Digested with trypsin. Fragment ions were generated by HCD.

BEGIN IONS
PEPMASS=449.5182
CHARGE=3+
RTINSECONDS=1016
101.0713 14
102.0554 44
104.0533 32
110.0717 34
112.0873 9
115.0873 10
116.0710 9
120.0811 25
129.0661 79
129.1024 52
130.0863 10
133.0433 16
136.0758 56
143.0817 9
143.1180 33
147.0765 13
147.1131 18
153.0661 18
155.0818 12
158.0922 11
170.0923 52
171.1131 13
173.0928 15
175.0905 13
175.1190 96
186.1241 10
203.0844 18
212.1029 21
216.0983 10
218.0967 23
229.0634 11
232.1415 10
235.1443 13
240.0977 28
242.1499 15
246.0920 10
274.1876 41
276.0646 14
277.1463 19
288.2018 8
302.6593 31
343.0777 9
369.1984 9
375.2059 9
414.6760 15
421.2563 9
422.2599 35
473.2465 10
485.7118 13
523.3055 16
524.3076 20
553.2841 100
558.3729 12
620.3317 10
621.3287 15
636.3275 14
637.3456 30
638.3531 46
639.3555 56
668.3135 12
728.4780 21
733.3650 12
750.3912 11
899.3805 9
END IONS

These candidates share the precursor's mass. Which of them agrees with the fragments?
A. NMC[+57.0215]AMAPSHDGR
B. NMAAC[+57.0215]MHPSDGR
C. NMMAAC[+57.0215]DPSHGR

C, NMMAAC[+57.0215]DPSHGR.

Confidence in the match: almost certain, 99%
Matched peaks: 104.0533 [M immonium]; 110.0717 [H immonium]; 112.0873 [R-NH3 immonium]; 133.0433 [C(cam) immonium]; 158.0922 [y1-NH3]; 175.1190 [y1]; 218.0967 [a2]; 229.0634 [b2-NH3]; 232.1415 [y2]; 246.0920 [b2]; 277.1463 [y5^2]; 369.1984 [y3]; 414.6760 [y7^2]; 485.7118 [y9^2]; 553.2841 [y5]; 668.3135 [y6]; 899.3805 [y8]